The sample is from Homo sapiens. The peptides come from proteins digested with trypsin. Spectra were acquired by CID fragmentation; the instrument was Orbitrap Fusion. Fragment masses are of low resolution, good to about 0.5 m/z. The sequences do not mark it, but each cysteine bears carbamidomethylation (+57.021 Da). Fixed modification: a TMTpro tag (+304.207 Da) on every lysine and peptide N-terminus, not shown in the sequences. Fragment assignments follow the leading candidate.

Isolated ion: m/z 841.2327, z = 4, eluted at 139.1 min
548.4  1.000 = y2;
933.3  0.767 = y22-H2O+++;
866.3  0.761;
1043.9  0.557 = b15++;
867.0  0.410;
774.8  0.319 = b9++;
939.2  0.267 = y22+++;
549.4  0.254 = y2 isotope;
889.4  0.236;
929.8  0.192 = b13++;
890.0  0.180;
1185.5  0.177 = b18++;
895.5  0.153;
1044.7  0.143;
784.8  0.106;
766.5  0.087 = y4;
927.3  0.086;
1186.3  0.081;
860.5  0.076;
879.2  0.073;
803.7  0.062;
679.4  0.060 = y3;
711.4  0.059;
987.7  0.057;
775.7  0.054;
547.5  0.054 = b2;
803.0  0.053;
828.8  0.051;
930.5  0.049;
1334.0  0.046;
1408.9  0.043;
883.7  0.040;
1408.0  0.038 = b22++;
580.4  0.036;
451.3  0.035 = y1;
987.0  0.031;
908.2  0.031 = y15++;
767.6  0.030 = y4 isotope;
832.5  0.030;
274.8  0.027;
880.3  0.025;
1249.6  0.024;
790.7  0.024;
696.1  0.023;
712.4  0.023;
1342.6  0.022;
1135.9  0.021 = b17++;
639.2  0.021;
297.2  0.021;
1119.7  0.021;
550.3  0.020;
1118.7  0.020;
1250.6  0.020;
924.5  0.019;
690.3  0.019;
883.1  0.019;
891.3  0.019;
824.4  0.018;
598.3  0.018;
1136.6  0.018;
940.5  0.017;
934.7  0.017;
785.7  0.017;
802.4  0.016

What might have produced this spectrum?
1) LEGPDVSLKGPGVDLPSVNLSMPK | 99%

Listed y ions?
y1, y2, y3, y4, y15 and y22.